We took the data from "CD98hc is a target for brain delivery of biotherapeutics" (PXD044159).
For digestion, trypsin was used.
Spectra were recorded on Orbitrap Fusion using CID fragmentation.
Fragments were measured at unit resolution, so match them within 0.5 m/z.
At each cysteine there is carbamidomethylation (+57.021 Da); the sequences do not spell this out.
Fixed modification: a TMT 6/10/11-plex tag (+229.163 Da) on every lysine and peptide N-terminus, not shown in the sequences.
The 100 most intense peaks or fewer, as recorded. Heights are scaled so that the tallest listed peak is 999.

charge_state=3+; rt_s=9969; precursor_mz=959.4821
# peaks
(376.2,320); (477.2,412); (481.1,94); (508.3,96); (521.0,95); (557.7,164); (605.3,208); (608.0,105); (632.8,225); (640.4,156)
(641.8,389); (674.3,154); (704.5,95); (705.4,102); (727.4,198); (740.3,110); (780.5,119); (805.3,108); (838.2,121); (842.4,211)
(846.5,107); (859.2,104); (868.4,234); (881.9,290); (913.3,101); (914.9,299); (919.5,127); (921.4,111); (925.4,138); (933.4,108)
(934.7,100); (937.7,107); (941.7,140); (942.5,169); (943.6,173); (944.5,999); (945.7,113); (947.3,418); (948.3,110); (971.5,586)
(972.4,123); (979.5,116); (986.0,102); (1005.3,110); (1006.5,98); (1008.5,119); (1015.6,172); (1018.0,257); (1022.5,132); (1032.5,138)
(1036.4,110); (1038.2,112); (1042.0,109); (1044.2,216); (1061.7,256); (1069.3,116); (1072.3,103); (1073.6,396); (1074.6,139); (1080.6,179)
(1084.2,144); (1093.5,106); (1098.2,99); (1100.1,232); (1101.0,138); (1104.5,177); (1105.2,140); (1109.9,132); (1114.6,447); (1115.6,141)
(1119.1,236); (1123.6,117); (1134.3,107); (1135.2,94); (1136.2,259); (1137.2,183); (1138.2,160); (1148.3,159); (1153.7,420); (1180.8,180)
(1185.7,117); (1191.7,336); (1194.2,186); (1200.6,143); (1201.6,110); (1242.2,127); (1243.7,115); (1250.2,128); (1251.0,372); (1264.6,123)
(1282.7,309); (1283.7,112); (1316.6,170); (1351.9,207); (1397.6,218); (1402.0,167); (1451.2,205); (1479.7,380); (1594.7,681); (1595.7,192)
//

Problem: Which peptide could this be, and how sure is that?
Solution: FIQSYFVSDYDPTIEDSYTK
P(correct): 99%

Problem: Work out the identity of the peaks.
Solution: 376.2 = y1; 477.2 = y2; 640.4 = y3; 727.4 = y4; 842.4 = y5; 971.5 = y6; 1185.7 = y8; 1282.7 = y9; 641.8 = y9++; 1397.6 = y10; 881.9 = y13++; 1194.2 = y18++; 705.4 = b4; 868.4 = b5; 1015.6 = b6; 1114.6 = b7; 1316.6 = b9; 1479.7 = b10; 740.3 = b10++; 1594.7 = b11; 846.5 = b12++; 1018.0 = b15++; 1119.1 = b17++; 1200.6 = b18++; 944.5 = b14-H2O++; 1191.7 = b18-H2O++; 1251.0 = b19++ or y19++; 972.4 = y6 isotope; 1115.6 = b7 isotope; 1283.7 = y9 isotope; 1595.7 = b11 isotope

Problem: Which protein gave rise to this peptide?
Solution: Ras-related protein R-Ras (RRAS, P10301), residues 49 to 68.